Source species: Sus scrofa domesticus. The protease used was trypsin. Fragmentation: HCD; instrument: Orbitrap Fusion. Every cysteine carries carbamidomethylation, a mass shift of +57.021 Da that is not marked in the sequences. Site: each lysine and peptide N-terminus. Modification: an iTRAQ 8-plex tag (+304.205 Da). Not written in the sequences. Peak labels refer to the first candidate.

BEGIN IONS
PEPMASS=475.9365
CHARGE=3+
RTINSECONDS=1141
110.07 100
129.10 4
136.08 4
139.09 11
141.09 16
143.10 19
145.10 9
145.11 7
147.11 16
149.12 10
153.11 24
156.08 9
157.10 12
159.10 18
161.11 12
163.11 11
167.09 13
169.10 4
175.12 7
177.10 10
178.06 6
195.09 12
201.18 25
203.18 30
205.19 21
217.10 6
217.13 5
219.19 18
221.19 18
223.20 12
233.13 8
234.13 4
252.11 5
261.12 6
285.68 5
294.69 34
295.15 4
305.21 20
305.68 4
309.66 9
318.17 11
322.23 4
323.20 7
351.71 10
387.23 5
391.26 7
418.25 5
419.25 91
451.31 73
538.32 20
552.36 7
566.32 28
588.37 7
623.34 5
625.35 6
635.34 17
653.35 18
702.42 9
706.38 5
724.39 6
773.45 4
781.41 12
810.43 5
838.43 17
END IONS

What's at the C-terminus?
Lysine, K.

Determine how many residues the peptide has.
A total of 8 residues.

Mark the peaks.
y1+ +K at 451.31, y2+ +H at 588.37, y2++ at 294.69, y3++ +G at 323.20, y4+ +G at 702.42, y4++ at 351.71, y5+ +A at 773.45, y5++ at 387.23, b1+ +N at 419.25, b2+ +F at 566.32, b3+ +S at 653.35, b4+ +A at 724.39, b5+ +G at 781.41, b6+ +G at 838.43, b3-H2O+ at 635.34, b4-H2O+ at 706.38, a1+ at 391.26, a2+ at 538.32, a3+ at 625.35, a6+ at 810.43, internal-GH-CO at 167.09, internal-GH at 195.09, internal-GGH at 252.11, H immonium at 110.07

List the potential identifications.
- NFSAGGHK (prob. 0.99)

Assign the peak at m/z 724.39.
The signal at m/z 724.39 corresponds to b4+, namely the first 4 residues (NFSA), charge 1+.

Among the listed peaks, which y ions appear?
y1, y2, y3, y4 and y5.

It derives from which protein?
Non-selective voltage-gated ion channel VDAC3 (VDAC3, Q29380), residues 267 to 274 (other genes whose proteins hold it: 1).